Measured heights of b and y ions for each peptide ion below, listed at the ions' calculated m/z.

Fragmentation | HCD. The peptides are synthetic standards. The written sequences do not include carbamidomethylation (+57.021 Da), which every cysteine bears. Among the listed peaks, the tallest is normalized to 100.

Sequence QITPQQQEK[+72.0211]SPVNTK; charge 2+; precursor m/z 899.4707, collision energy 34
	picco 147.113: 43 y_1
	picco 242.150: 36 b_2
	picco 248.160: 25 y_2
	picco 343.198: 34 b_3
	picco 362.203: 48 y_3
	picco 558.325: 100 y_5
	picco 645.357: 61 y_6
	picco 728.376: 32 y_12 2+
	picco 778.899: 13 y_13 2+
	picco 835.441: 25 y_14 2+
	picco 845.473: 36 y_7
	picco 974.515: 29 y_8
	picco 1102.574: 30 y_9
	picco 1230.632: 21 y_10
	picco 1455.744: 56 y_12
	picco 1556.792: 19 y_13

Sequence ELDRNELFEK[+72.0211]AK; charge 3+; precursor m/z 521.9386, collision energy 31
	picco 147.113: 100 y_1
	picco 218.150: 6 y_2
	picco 347.692: 4 y_5 2+
	picco 379.177: 3 b_6 2+
	picco 418.266: 14 y_3
	picco 547.309: 14 y_4
	picco 603.828: 1 y_9 2+
	picco 628.305: 1 b_5
	picco 661.341: 13 y_10 2+
	picco 694.377: 33 y_5
	picco 717.883: 2 y_11 2+
	picco 757.348: 11 b_6
	picco 807.461: 4 y_6
	picco 870.432: 2 b_7
	picco 936.504: 1 y_7
	picco 1146.543: 1 b_9

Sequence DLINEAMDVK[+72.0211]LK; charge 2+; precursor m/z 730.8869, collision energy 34
	picco 147.113: 14 y_1
	picco 229.118: 100 b_2
	picco 260.197: 17 y_2
	picco 342.202: 13 b_3
	picco 403.228: 1 y_6 2+
	picco 456.245: 4 b_4
	picco 460.313: 54 y_3
	picco 559.381: 35 y_4
	picco 585.288: 8 b_5
	picco 674.408: 33 y_5
	picco 787.365: 1 b_7
	picco 805.449: 50 y_6
	picco 876.486: 69 y_7
	picco 1005.529: 35 y_8
	picco 1119.571: 86 y_9
	picco 1232.656: 13 y_10

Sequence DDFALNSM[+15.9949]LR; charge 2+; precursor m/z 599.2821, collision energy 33
	picco 175.119: 46 y_1
	picco 231.061: 48 b_2
	picco 288.203: 18 y_2
	picco 375.202: 5 y_6 2+
	picco 378.130: 82 b_3
	picco 435.238: 7 y_3
	picco 449.167: 29 b_4
	picco 522.270: 31 y_4
	picco 562.251: 4 b_5
	picco 636.313: 94 y_5
	picco 749.397: 100 y_6
	picco 820.435: 66 y_7
	picco 967.503: 10 y_8

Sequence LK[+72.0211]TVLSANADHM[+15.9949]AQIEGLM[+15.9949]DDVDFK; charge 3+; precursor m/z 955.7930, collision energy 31
	picco 147.113: 46 y_1
	picco 205.108: 17 y_3 2+
	picco 294.181: 41 y_2
	picco 312.155: 16 y_5 2+
	picco 314.207: 100 b_2
	picco 409.208: 16 y_3
	picco 415.255: 45 b_3
	picco 443.187: 2 y_7 2+
	picco 508.277: 22 y_4
	picco 514.324: 15 b_4
	picco 623.304: 20 y_5
	picco 685.343: 10 b_12 2+
	picco 714.440: 3 b_6
	picco 720.861: 3 b_13 2+
	picco 738.330: 10 y_6
	picco 885.366: 9 y_7
	picco 890.898: 11 y_15 2+
	picco 934.465: 1 b_17 2+
	picco 948.411: 27 y_16 2+
	picco 998.450: 5 y_8
	picco 1040.951: 7 y_18 2+
	picco 1055.471: 9 y_9
	picco 1076.470: 4 y_19 2+
	picco 1119.986: 6 y_20 2+
	picco 1176.528: 17 y_21 2+
	picco 1179.551: 2 b_21 2+
	picco 1184.514: 9 y_10
	picco 1226.062: 5 y_22 2+
	picco 1276.586: 9 y_23 2+
	picco 1297.598: 11 y_11
	picco 1369.678: 12 b_12
	picco 1440.715: 2 b_13
	picco 1568.774: 3 b_14
	picco 1780.788: 2 y_15

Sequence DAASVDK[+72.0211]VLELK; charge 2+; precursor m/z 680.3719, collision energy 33
	picco 147.113: 53 y_1
	picco 187.071: 21 b_2
	picco 258.108: 8 b_3
	picco 260.197: 100 y_2
	picco 345.140: 3 b_4
	picco 380.180: 2 b_7 2+
	picco 389.239: 5 y_3
	picco 502.324: 5 y_4
	picco 801.508: 4 y_6
	picco 916.535: 11 y_7
	picco 1015.603: 5 y_8
	picco 1102.635: 9 y_9
	picco 1173.672: 4 y_10

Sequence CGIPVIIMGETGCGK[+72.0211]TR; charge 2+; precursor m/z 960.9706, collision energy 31
	picco 175.119: 100 y_1
	picco 218.059: 1 b_2
	picco 276.167: 51 y_2
	picco 331.143: 19 b_3
	picco 476.283: 13 y_3
	picco 527.265: 28 b_5
	picco 533.304: 18 y_4
	picco 750.356: 19 y_6
	picco 823.391: 11 b_15 2+
	picco 941.495: 9 b_9
	picco 980.447: 6 y_8
	picco 1037.468: 40 y_9
	picco 1171.585: 2 b_11
	picco 1228.606: 1 b_12
	picco 1281.593: 4 y_11
	picco 1388.637: 2 b_13
	picco 1445.659: 5 b_14
	picco 1493.745: 2 y_13
	picco 1590.798: 1 y_14
	picco 1645.775: 1 b_15
	picco 1760.903: 2 y_16

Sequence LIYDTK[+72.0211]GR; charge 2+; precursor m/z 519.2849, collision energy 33
	picco 175.119: 2 y_1
	picco 227.175: 12 b_2
	picco 232.140: 3 y_2
	picco 267.156: 1 y_4 2+
	picco 390.239: 1 b_3
	picco 406.201: 1 y_6 2+
	picco 432.257: 3 y_3
	picco 462.743: 1 y_7 2+
	picco 533.304: 26 y_4
	picco 648.331: 23 y_5
	picco 811.394: 100 y_6
	picco 924.479: 9 y_7